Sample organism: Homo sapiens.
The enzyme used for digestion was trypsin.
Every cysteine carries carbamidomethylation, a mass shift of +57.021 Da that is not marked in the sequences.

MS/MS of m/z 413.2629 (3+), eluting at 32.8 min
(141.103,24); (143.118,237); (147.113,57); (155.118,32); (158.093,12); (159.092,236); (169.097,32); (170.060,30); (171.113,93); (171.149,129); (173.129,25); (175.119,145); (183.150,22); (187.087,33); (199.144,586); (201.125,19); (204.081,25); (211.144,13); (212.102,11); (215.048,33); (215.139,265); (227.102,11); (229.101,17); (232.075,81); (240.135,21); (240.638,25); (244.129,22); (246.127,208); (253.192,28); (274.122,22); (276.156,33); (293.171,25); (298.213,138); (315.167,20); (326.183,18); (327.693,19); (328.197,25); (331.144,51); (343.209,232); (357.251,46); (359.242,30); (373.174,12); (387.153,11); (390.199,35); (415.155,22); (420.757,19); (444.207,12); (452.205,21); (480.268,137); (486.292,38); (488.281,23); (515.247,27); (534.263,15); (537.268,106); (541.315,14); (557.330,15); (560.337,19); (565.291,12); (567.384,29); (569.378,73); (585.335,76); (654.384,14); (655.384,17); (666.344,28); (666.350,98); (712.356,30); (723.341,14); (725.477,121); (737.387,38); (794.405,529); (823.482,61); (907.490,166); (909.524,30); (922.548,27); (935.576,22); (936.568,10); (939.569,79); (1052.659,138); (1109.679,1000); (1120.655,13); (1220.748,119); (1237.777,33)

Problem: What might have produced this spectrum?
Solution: KGLVDRPLALR (prob. 0.99)

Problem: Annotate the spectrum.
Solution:
b3-H2O^2+	141.103
y1-NH3	158.093
b2-NH3	169.097
y1	175.119
int LAL	298.213
y3	359.242
y7^2+	420.757
y5	569.378
y6	725.477
y7-NH3	823.482
y8-NH3	922.548
y8	939.569
y9	1052.659
y10	1109.679
precursor	1237.777
Likely co-fragmented peptide: KDAEAWFNEK (3+, m/z 413.20): y1 147.113, b2 244.129, y2 276.156, b3 315.167, y3 390.199, b4 444.207, b5 515.247, y4 537.268, y5 723.341